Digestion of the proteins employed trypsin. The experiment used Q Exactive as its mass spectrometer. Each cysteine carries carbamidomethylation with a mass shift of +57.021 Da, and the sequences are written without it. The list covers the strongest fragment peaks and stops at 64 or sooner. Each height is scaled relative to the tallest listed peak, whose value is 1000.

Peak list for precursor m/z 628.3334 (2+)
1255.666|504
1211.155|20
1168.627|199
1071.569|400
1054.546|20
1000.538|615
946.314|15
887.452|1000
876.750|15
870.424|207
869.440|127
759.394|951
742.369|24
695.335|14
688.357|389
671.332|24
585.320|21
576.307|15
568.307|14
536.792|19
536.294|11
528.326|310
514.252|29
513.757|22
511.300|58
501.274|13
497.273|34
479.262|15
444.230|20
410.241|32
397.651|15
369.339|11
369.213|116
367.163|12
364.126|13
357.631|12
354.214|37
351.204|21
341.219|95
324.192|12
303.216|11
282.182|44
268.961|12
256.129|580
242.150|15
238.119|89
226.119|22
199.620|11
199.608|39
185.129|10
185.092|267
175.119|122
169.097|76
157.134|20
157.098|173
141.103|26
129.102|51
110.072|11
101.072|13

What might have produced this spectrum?
SPALQACPQKR (99%)

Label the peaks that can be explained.
887.452,y7
759.394,y6
1000.538,y8
256.129,b3
1255.666,parent
1071.569,y9
688.357,y5
528.326,y4
185.092,b2
870.424,y7-NH3
1168.627,y10
157.098,a2
175.119,y1
369.213,b4
341.219,a4
238.119,b3-H2O
169.097,int PA
511.300,y4-NH3
282.182,int PAL
354.214,int PQK
497.273,b5
410.241,int PALQ
141.103,int PA-CO
671.332,y5-NH3
742.369,y6-NH3
226.119,int PQ
351.204,b4-H2O
444.230,y7++
1054.546,y9-NH3
157.134,int AL-CO
242.150,int LQ
576.307,y10-NH3++
479.262,b5-H2O
568.307,b6
101.072,imm Q
303.216,y2
536.294,y9++
185.129,int AL

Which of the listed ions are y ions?
y1, y2, y4, y5, y6, y7, y8, y9 and y10.

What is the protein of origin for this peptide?
Small ribosomal subunit protein uS12 (rpsL, A0AAE6ISP4, Treponema phagedenis), residues 21 to 31.